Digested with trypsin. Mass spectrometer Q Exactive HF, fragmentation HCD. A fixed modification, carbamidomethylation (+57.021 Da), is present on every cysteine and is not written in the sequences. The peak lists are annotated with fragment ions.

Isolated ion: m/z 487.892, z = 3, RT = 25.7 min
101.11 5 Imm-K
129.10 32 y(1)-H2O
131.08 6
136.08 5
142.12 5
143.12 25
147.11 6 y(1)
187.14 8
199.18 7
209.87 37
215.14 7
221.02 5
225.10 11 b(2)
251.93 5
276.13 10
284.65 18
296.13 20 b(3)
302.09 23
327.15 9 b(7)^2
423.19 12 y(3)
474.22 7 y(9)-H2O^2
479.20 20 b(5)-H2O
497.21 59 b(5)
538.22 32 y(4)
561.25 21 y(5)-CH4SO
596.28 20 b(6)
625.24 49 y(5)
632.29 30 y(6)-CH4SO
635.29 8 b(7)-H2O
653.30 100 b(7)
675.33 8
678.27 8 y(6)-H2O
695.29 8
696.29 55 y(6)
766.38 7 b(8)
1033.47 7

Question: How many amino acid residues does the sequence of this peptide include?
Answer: Number of residues: 14.

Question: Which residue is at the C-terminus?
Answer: Residue: lysine (K).

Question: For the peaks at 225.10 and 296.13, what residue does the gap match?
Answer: The peaks are 71.03 apart, matching alanine (A) with residue mass 71.04.

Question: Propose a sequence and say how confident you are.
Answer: SHASNVGIASN(deam)M(ox)EK
Assignment confidence: near certain, 98%

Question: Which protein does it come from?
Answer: Phosphoglycerate kinase (pgk, A0A3Q8C902, Liquorilactobacillus hordei), residues 157 to 170.

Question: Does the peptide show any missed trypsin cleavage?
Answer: No site was missed.

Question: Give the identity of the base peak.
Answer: You are looking at b(7) at m/z 653.30, which corresponds to the first 7 residues (SHASNVG), charge 1+.

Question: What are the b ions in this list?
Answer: b2, b3, b5, b6, b7 and b8.